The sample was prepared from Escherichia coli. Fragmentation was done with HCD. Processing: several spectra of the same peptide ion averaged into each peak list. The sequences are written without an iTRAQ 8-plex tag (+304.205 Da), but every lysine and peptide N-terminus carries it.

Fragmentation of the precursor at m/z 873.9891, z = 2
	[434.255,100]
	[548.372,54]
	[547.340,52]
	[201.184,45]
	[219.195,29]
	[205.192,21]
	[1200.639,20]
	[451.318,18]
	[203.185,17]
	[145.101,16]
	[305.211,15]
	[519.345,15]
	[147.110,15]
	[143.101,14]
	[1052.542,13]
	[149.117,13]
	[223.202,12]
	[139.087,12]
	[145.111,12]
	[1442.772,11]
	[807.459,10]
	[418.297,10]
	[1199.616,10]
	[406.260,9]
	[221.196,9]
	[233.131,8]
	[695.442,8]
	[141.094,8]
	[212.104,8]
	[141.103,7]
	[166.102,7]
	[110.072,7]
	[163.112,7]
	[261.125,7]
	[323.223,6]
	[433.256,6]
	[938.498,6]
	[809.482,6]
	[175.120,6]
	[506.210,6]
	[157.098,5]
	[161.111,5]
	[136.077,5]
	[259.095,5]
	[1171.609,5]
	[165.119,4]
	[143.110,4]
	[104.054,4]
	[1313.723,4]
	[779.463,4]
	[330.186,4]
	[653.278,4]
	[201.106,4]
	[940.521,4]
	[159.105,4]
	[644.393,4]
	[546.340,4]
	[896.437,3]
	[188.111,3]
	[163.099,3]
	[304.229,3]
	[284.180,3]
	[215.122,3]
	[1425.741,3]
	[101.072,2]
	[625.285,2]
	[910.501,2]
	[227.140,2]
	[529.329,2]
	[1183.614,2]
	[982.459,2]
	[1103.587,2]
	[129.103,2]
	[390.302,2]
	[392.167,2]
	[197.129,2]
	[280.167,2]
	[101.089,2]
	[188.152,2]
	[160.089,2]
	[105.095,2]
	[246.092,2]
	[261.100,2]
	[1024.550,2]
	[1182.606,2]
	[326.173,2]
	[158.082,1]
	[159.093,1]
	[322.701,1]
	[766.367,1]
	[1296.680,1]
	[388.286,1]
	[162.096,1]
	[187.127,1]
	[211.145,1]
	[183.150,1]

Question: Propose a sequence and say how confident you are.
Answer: ELPYMNFPK [99%]

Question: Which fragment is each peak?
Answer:
- imm M, 104.054
- imm Y, 136.077
- int LP-CO, 183.150
- int LP, 211.145
- int PY-CO, 233.131
- int MN, 246.092
- int PY, 261.125
- whole tag, 305.211
- int PYM, 392.167
- a(1), 406.260
- b(1), 434.255
- y(1), 451.318
- int PYMN, 506.210
- a(2), 519.345
- b(2)-H2O, 529.329
- b(2), 547.340
- y(2), 548.372
- b(3), 644.393
- int PYMNF, 653.278
- y(3), 695.442
- a(4), 779.463
- b(4), 807.459
- y(4), 809.482
- a(5), 910.501
- b(5), 938.498
- y(5), 940.521
- a(6), 1024.550
- b(6), 1052.542
- y(6), 1103.587
- a(7), 1171.609
- y(7)-NH3, 1183.614
- b(7), 1199.616
- y(7), 1200.639
- y(8), 1313.723

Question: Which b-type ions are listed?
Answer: b1, b2, b3, b4, b5, b6 and b7.